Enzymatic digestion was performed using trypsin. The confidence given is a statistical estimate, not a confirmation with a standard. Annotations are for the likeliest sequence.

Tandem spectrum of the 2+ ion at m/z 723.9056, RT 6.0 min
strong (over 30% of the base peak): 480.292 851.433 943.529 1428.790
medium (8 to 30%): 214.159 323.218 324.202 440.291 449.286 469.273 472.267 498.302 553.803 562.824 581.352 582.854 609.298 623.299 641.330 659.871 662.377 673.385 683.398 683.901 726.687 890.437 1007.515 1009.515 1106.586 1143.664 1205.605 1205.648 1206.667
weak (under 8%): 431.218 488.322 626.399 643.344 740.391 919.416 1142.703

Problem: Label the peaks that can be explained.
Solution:
- y7, 851.43
- y9, 1007.52
- b4, 440.29
- y10, 1106.59
- y11, 1205.65
- y6-CH4SO, 673.39
- y10(2+), 553.80
- y12(2+), 659.87
- y5, 609.30
- a2, 214.16

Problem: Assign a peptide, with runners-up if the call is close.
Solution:
* QIVVGVNKM(ox)DTVK	99%